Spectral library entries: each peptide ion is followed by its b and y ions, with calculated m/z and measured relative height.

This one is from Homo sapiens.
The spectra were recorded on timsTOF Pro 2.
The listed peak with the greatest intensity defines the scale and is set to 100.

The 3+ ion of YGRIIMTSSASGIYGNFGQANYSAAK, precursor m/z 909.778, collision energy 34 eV
218.150(48) [y2+],
289.187(71) [y3+],
376.219(29) [y4+],
490.277(38) [b4+],
505.260(44) [b9++],
528.759(11) [y10++],
539.282(33) [y5+],
540.779(36) [b10++],
603.361(34) [b5+],
612.806(56) [b12++],
614.291(62) [y12++],
653.325(100) [y6+],
669.348(68) [b13++],
695.823(62) [y13++],
724.362(44) [y7+],
734.402(25) [b6+],
750.879(49) [b14++],
752.365(34) [y14++],
779.390(41) [b15++],
780.876(50) [y15++],
835.449(32) [b7+],
836.412(36) [b16++],
852.421(90) [y8+],
909.442(43) [y9+],
909.946(33) [b17++],
938.457(49) [b18++],
946.942(31) [y19++],
1009.514(12) [b9+],
1038.004(33) [b20++],
1056.511(11) [y10+],
1062.986(22) [y21++],
1080.551(37) [b10+],
1095.026(63) [b21++],
1167.583(21) [b11+],
1170.554(26) [y11+],
1176.557(40) [b22++],
1220.073(34) [b23++],
1224.604(24) [b12+],
1227.575(39) [y12+],
1291.111(56) [b25++],
1337.688(40) [b13+],
1390.639(17) [y13+],
1500.752(6) [b14+]

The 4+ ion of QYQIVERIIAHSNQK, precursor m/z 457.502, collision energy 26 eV
389.214(50) [y3+],
399.217(89) [y7++],
476.246(100) [y4+],
613.305(55) [y5+],
632.340(72) [b5+],
647.865(46) [y11++],
704.407(47) [y12++],
768.436(74) [y13++],
910.510(26) [y8+]

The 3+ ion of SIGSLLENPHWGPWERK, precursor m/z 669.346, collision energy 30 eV
458.261(14) [b5+],
548.278(61) [y8++],
618.336(76) [y4+],
653.826(67) [y10++],
715.389(22) [y5+],
718.347(55) [y11++],
772.410(53) [y6+],
774.889(67) [y12++],
831.431(31) [y13++],
903.458(100) [y15++],
911.483(36) [b9+],
1192.601(11) [y9+]

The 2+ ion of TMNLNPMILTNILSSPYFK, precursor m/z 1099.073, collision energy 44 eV
294.181(100) [y2+],
347.138(70) [b3+],
460.222(54) [b4+],
554.297(69) [y4+],
574.265(72) [b5+],
641.329(87) [y5+],
728.361(49) [y6+],
802.359(78) [b7+],
841.445(74) [y7+],
915.443(36) [b8+],
954.529(62) [y8+],
1028.527(28) [b9+],
1068.572(36) [y9+],
1129.574(60) [b10+],
1169.620(55) [y10+],
1282.704(63) [y11+],
1356.701(23) [b12+],
1623.881(60) [y14+]

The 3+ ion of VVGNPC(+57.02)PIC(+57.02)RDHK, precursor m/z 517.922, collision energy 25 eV
284.172(51) [y2+],
370.208(20) [b4+],
543.253(28) [y8++],
591.779(100) [y9++],
627.292(30) [b6+],
634.797(32) [b11++],
648.800(50) [y10++],
677.311(78) [y11++],
715.330(31) [y5+],
726.845(43) [y12++],
828.414(15) [y6+],
925.467(59) [y7+],
997.459(41) [b9+],
1085.498(15) [y8+],
1182.551(20) [y9+]

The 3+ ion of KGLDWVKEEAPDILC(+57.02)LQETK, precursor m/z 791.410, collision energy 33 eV
248.160(17) [y2+],
299.208(22) [b3+],
377.203(30) [y3+],
414.235(26) [b4+],
414.242(23) [b7++],
478.764(53) [b8++],
502.776(23) [y8++],
505.262(20) [y4+],
543.285(13) [b9++],
578.803(99) [b10++],
600.314(16) [b5+],
608.816(100) [y10++],
618.346(25) [y5+],
627.330(32) [b11++],
644.334(25) [y11++],
684.843(41) [b12++],
699.382(65) [b6+],
708.856(20) [y12++],
741.385(50) [b13++],
773.377(21) [y13++],
778.376(43) [y6+],
797.927(50) [b14++],
827.477(17) [b7+],
877.943(21) [b15++],
891.460(35) [y7+],
934.485(24) [b16++],
956.520(6) [b8+],
979.998(23) [y16++],
998.514(12) [b17++],
1004.544(30) [y8+],
1037.512(31) [y17++],
1063.035(22) [b18++],
1085.563(19) [b9+],
1094.054(23) [y18++],
1113.559(25) [b19++],
1119.571(13) [y9+],
1122.564(32) [y19++],
1156.600(34) [b10+],
1216.624(12) [y10+],
1287.661(23) [y11+],
1416.704(19) [y12+],
1594.848(11) [b14+]

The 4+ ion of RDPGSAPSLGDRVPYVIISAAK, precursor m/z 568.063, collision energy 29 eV
272.135(30) [b2+],
301.697(28) [y6++],
341.169(31) [b7++],
376.219(24) [y4+],
426.210(24) [b4+],
489.303(19) [y5+],
513.242(58) [b5+],
584.279(67) [b6+],
602.387(25) [y6+],
605.302(25) [b12++],
654.836(33) [b13++],
694.898(100) [y13++],
701.456(18) [y7+],
751.440(46) [y14++],
768.363(15) [b8+],
784.894(30) [b15++],
794.956(44) [y15++],
834.429(23) [b16++],
843.483(2) [y16++],
864.519(17) [y8+],
890.971(22) [b17++],
1388.790(22) [y13+]

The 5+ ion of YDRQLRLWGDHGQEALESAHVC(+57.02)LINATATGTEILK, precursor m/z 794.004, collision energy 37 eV
260.197(33) [y2+],
373.281(33) [y3+],
381.224(5) [y7++],
467.266(44) [y9++],
502.324(33) [y4+],
559.806(60) [y11++],
603.371(38) [y5+],
652.331(35) [b10++],
660.393(45) [y6+],
720.860(45) [b11++],
761.440(60) [y7+],
832.442(13) [b6+],
832.477(26) [y8+],
877.922(40) [b14++],
913.440(100) [b15++],
933.525(35) [y9+],
945.526(30) [b7+],
1004.562(38) [y10+],
1014.525(30) [y19++],
1034.503(53) [b17++],
1113.538(46) [b19++],
1118.605(39) [y11+]

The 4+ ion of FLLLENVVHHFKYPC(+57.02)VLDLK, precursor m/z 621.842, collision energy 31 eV
260.197(31) [y2+],
374.244(70) [b3+],
422.733(67) [y7++],
488.308(33) [y4+],
504.265(89) [y8++],
587.376(48) [y5+],
641.847(45) [y10++],
710.376(54) [y11++],
730.413(28) [b6+],
747.407(14) [y6+],
778.906(58) [y12++],
828.440(61) [y13++],
844.460(56) [y7+],
877.974(38) [y14++],
928.550(12) [b8+],
934.996(34) [y15++],
999.517(75) [y16++],
1007.523(100) [y8+],
1056.059(46) [y17++],
1112.601(60) [y18++],
1135.618(39) [y9+],
1202.668(5) [b10+],
1282.686(26) [y10+],
1419.745(21) [y11+],
1556.804(15) [y12+],
1655.873(23) [y13+]

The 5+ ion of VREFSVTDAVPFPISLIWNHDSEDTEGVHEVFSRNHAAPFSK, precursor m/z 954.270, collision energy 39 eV
410.222(67) [b7++],
467.735(83) [b8++],
478.266(62) [y4+],
503.254(90) [b9++],
532.288(63) [b4+],
552.788(80) [b10++],
601.314(76) [b11++],
718.388(30) [b6+],
891.955(85) [y16++],
934.463(43) [b8+],
956.477(57) [y17++],
1005.500(59) [b9+],
1104.568(99) [b10+],
1114.575(100) [y10+],
1172.551(68) [y21++],
1348.690(36) [b12+]